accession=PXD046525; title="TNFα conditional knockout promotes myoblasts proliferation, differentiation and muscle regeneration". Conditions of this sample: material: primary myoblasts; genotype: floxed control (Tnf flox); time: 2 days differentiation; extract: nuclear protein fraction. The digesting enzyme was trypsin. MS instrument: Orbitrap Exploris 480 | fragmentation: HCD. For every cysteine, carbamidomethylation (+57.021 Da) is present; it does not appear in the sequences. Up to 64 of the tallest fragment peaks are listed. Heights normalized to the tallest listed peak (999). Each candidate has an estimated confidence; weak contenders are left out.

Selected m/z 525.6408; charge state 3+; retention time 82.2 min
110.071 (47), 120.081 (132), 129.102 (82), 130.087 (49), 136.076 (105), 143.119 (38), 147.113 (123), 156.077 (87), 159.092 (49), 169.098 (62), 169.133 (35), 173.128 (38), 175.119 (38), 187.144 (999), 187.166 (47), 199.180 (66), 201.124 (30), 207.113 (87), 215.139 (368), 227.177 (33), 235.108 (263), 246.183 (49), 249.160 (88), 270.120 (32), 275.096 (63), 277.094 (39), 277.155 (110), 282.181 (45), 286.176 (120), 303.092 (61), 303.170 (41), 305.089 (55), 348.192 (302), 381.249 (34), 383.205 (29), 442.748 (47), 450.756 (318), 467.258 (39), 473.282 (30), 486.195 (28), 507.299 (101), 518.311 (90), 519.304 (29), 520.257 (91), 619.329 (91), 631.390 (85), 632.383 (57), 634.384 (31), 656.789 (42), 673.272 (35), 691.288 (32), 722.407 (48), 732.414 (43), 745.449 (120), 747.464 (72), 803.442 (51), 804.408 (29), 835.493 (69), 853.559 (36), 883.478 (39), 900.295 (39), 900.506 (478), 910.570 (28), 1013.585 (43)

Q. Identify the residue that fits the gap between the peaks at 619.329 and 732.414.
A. Between the peaks lies a gap of 113.085, matching leucine or isoleucine (L/I), for which the residue mass is 113.084.

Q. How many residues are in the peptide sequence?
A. Length: 14 residues.

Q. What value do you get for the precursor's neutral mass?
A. A neutral mass of 1573.901 Da follows from (m/z − 1.00728) × 3.

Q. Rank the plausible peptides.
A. TLAYLLPAIVHINH [confident]

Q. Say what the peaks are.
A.
| m/z | ion |
|---|---|
| 156.077 | y_1 |
| 270.120 | y_2 |
| 383.205 | y_3 |
| 520.257 | y_4 |
| 619.329 | y_5 |
| 732.414 | y_6 |
| 900.506 | y_8 |
| 450.756 | y_8²⁺ |
| 1013.585 | y_9 |
| 507.299 | y_9²⁺ |
| 215.139 | b_2 |
| 286.176 | b_3 |
| 883.478 | y_8-NH3 |
| 187.144 | a_2 |
| 169.098 | internal PA |
| 199.180 | internal LL-CO |
| 207.113 | internal AY-CO |
| 227.177 | internal LL |
| 235.108 | internal AY |
| 249.160 | internal YL-CO |
| 277.155 | internal YL |
| 282.181 | internal LPA |
| 348.192 | internal LAY |
| 381.249 | internal PAIV |
| 518.311 | internal PAIVH |
| 631.390 | internal PAIVHI |
| 110.071 | immonium H |
| 136.076 | immonium Y |

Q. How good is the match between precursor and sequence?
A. Compared with the calculated m/z (525.6400), the error amounts to +1.6 ppm.